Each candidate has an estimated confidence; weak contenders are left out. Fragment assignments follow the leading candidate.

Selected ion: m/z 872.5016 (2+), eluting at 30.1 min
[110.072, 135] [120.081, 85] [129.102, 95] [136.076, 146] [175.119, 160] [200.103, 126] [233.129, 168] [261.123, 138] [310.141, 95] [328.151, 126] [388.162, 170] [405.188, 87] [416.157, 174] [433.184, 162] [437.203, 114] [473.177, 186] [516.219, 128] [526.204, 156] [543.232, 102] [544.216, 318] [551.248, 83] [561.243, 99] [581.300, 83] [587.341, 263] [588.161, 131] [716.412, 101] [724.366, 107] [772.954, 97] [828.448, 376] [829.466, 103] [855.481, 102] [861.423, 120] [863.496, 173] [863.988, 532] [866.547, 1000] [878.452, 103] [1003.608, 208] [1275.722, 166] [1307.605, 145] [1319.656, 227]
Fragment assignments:
y1 +R	175.119
y8	866.547
y9 +H	1003.608
y12 +SNA	1275.722
y14^2 +GV	716.412
y15^2 +I	772.954
b2 +QA	200.103
b9	878.452
b8-NH3	724.366
b9-NH3	861.423
precursor-H2O^2	863.496
precursor-NH3^2	863.988
Imm-H	110.072
Proposed sequence: QAIGVSNAHPPLVVVSR
How sure: highly likely
Other possibilities: none found
Calculated mass: 1742.9792 Da; Precursor error: +5.4 ppm; Matched intensity: 43%; Bonds covered: 6 of 16; Order not shown by the fragments: Q1-A2, G4-V5, S6-A8, P10-S16

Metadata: The protease here was trypsin. The instrument was Q Exactive.